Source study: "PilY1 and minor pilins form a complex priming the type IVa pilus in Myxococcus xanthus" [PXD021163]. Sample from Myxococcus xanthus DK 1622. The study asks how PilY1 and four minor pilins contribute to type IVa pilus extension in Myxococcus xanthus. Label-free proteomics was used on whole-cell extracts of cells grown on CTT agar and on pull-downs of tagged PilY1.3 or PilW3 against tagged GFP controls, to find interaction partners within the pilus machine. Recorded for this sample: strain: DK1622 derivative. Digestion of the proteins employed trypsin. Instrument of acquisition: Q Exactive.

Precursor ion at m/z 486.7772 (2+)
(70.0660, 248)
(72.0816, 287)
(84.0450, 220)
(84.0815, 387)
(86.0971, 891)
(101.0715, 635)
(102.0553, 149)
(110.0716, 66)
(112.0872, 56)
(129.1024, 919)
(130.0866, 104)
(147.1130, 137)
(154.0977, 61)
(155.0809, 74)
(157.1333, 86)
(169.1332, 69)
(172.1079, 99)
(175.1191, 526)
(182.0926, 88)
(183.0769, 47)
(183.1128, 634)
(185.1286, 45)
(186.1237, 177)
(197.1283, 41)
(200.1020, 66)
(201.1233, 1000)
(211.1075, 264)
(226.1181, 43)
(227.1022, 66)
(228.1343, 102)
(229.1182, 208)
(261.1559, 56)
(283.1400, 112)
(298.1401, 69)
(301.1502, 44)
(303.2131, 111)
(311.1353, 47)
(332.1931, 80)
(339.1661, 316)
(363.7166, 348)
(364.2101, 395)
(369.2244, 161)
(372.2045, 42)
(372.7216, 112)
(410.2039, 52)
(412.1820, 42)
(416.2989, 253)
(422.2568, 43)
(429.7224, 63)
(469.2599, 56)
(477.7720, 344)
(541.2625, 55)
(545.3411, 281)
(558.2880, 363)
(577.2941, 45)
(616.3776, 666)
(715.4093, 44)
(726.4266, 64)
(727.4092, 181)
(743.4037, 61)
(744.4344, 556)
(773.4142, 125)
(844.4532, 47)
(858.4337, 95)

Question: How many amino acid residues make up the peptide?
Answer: Residue count: 8.

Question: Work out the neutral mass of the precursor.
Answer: 971.540 Da, obtained as 2 × (m/z − 1.00728).

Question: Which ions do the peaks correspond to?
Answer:
72.0816  V immonium
84.0450  E-H2O immonium
84.0815  K-NH3 immonium
86.0971  L/I immonium
101.0715  Q immonium
102.0553  a1
112.0872  R-NH3 immonium
172.1079  internal QA-CO
175.1191  y1
200.1020  internal QA
201.1233  a2
211.1075  b2-H2O
228.1343  internal VQ
229.1182  b2
303.2131  y2
339.1661  b3-H2O
363.7166  y6-H2O 2+
364.2101  y6-NH3 2+
372.7216  y6 2+
410.2039  b4-H2O
416.2989  y3
422.2568  y7 2+
477.7720  p-H2O 2+
545.3411  y4
616.3776  y5
726.4266  y6-H2O
727.4092  y6-NH3
744.4344  y6

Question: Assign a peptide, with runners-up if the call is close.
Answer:
#1 EVQAELKR (99%)

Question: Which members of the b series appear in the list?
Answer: b2.

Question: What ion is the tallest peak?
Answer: Peak m/z 201.1233 -> a2: the first 2 residues (EV), charge 1+, minus CO.

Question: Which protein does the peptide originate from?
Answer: L-glutamate gamma-semialdehyde dehydrogenase (pruA, Q1CZZ5), residues 28 to 35.

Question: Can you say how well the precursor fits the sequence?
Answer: -0.2 ppm, based on a calculated m/z of 486.7773.